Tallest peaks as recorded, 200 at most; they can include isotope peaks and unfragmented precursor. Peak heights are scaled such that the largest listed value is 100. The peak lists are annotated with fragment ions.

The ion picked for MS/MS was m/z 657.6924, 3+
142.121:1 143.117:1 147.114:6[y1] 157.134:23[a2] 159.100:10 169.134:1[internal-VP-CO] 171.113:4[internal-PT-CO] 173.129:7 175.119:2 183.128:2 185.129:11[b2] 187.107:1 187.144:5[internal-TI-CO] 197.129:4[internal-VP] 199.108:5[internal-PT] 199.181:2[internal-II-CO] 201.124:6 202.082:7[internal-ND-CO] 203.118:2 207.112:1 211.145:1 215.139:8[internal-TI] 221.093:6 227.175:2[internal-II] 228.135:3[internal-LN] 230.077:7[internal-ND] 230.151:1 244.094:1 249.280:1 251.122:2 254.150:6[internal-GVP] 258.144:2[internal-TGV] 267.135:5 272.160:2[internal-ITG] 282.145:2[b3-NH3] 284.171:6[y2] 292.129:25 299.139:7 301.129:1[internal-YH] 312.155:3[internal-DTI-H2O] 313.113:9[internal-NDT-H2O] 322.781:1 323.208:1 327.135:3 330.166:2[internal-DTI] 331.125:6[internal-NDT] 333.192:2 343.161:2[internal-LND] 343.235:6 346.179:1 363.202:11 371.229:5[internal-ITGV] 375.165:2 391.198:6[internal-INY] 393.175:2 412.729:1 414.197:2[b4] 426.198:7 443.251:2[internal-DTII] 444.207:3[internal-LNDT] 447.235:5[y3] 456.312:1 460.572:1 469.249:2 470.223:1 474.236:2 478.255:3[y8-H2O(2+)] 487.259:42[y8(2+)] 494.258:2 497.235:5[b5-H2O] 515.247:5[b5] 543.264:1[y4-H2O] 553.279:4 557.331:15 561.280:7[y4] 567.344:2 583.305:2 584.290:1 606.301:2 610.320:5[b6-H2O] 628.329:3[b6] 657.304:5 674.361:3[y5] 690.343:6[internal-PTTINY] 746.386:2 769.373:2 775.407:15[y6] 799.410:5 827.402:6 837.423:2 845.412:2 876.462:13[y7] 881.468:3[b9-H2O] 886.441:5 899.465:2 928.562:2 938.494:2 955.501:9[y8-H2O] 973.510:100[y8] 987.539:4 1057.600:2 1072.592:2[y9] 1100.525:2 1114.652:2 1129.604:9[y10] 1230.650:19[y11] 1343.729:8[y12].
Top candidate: ALNDTIITGVPTTINYHK
Estimated confidence: very high
Molecular formula: C88H143N23O28
Theoretical neutral mass: 1970.0473 Da
Share of listed intensity explained: 67%
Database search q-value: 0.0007
Measured neutral mass: 1970.055 Da

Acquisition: The sample is from Arabidopsis thaliana. The study maps the protein interaction landscape of the plant SnRK1 kinase complex in Arabidopsis. This part holds affinity purification–mass spectrometry runs of GSrhino-tagged SnRK1 subunits and interactors, expressed in cell cultures or seedlings, with some experiments using DSP cross-linking or digitonin. The protease here was trypsin.